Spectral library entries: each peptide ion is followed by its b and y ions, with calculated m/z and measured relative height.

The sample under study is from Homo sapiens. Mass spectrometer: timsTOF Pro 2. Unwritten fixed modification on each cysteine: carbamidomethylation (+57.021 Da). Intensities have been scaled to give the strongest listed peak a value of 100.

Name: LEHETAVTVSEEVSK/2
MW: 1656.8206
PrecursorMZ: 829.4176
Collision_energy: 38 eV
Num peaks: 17
234.145 56 y2
333.213 41 y3
380.193 31 b3
462.256 34 y4
509.235 64 b4
591.298 19 y5
610.283 46 b5
678.330 51 y6
681.320 33 b6
777.399 33 y7
780.389 100 b7
878.447 39 y8
881.436 28 b8
977.515 19 y9
1048.552 16 y10
1149.600 28 y11
1278.642 15 y12

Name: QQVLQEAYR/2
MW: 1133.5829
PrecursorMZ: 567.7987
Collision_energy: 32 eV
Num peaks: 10
257.124 11 b2
338.182 21 y2
356.193 14 b3
409.219 29 y3
469.277 3 b4
538.262 43 y4
666.321 100 y5
779.405 74 y6
878.473 88 y7
1006.532 9 y8

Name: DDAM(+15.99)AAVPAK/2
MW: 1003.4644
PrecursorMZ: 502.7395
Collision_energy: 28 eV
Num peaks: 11
218.150 21 y2
231.061 9 b2
302.098 29 b3
315.203 100 y3
414.271 50 y4
485.308 40 y5
520.171 39 b5
556.345 8 y6
591.208 27 b6
703.381 37 y7
774.418 16 y8

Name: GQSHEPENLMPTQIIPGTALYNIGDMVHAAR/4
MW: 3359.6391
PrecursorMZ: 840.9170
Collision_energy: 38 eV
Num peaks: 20
440.183 63 b8^2+
454.252 54 y4
485.250 46 y9^2+
496.725 82 b9^2+
539.221 47 b5
553.320 56 y5
610.772 65 b11^2+
684.361 41 y6
725.325 24 b13^2+
765.316 12 b7
781.867 45 b14^2+
799.388 44 y7
843.425 100 y16^2+
856.409 25 y8
899.967 41 y17^2+
956.509 61 y18^2+
969.493 12 y9
1071.062 45 y20^2+
1123.484 26 b10
1246.600 43 y11

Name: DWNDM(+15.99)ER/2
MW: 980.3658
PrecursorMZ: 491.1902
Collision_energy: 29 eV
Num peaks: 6
302.114 46 b2
304.162 16 y2
416.156 6 b3
451.197 13 y3
566.224 45 y4
680.267 100 y5

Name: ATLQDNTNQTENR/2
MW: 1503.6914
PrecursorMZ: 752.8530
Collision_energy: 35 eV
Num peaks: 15
286.176 49 b3
289.162 47 y2
414.235 68 b4
418.204 100 y3
519.252 35 y4
529.262 58 b5
647.311 44 y5
744.352 12 b7
761.354 12 y6
862.401 33 y7
976.444 10 y8
986.454 38 b9
1091.471 23 y9
1219.530 34 y10
1332.614 12 y11

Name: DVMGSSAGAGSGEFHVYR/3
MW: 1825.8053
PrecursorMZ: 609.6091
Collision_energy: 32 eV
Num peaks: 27
215.103 51 b2
287.658 67 y4^2+
338.182 70 y2
346.143 35 b3
361.193 89 y5^2+
403.165 100 b4
437.251 53 y3
454.225 86 y7^2+
490.197 52 b5
497.741 92 y8^2+
526.251 67 y9^2+
561.770 42 y10^2+
574.310 45 y4
590.281 70 y11^2+
625.799 66 y12^2+
669.315 59 y13^2+
712.831 49 y14^2+
721.378 16 y5
741.342 93 y15^2+
745.322 27 b16^2+
776.324 48 b9
806.862 58 y16^2+
907.442 12 y7
994.474 33 y8
1051.496 78 y9
1122.533 25 y10
1179.554 14 y11

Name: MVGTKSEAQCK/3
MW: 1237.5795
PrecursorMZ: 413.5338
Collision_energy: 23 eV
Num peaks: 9
231.116 38 b2
302.660 83 b6^2+
504.743 100 y9^2+
506.239 78 y4
554.277 71 y10^2+
604.312 57 b6
635.282 79 y5
733.355 38 b7
1008.478 78 y9

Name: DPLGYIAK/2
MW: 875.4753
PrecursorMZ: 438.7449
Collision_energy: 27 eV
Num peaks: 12
213.087 10 b2
218.150 33 y2
326.171 10 b3
331.234 59 y3
383.193 35 b4
494.297 28 y4
546.256 24 b5
551.319 100 y5
659.340 11 b6
664.403 97 y6
730.377 54 b7
761.456 31 y7

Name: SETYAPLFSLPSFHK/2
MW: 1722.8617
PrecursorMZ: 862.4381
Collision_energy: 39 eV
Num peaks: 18
217.082 41 b2
284.172 35 y2
318.130 55 b3
431.240 49 y3
481.193 17 b4
518.272 29 y4
552.230 96 b5
615.325 100 y5
649.283 14 b6
728.409 14 y6
762.367 49 b7
815.441 50 y7
909.435 18 b8
962.509 42 y8
1075.594 56 y9
1109.551 40 b10
1172.646 13 y10
1243.683 37 y11

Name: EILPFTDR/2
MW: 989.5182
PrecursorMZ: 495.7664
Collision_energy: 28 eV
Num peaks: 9
243.134 30 b2
356.218 13 b3
391.194 24 y3
453.271 15 b4
538.262 30 y4
635.315 100 y5
701.387 8 b6
748.399 29 y6
861.483 3 y7

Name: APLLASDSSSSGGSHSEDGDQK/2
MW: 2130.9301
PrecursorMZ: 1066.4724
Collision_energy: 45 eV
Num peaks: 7
395.265 100 b4
447.220 81 y4
466.302 39 b5
562.247 88 y5
668.361 44 b7
755.393 98 b8
778.321 18 y7

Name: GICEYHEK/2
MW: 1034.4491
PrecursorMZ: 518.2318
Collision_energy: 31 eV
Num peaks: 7
276.155 29 y2
331.143 62 b3
413.214 97 y3
576.278 78 y4
705.320 89 y5
760.308 23 b6
865.351 100 y6